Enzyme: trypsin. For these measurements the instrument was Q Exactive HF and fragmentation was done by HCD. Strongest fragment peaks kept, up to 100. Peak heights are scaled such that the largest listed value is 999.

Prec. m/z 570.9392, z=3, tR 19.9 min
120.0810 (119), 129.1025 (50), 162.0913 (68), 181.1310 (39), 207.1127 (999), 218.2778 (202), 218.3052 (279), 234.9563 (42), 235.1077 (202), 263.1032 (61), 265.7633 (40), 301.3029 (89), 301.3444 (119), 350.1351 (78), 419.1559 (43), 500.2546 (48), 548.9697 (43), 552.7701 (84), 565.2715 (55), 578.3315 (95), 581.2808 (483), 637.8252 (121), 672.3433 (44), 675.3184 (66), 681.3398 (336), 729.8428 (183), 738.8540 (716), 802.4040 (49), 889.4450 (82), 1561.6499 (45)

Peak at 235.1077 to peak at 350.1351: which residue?
The interval measures 115.0274 and matches aspartate (D), residue mass 115.0269.

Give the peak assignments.
578.3315 is y5+, 802.4040 is y7+, 889.4450 is y8+, 552.7701 is y10++, 581.2808 is y11++, 637.8252 is y12++, 681.3398 is y13++, 738.8540 is y14++, 235.1077 is b2+, 350.1351 is b3+, 129.1025 is y1-H2O+, 500.2546 is y9-H2O++, 672.3433 is y13-H2O++, 729.8428 is y14-H2O++, 419.1559 is b4-H2O+, 207.1127 is a2+, 565.2715 is p-NH3+++, 263.1032 is internal-FD, 120.0810 is imm(F)

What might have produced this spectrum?
SFDSLGSQSSHSRTSK (prob. 0.99)

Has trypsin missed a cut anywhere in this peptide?
1 found, after R13.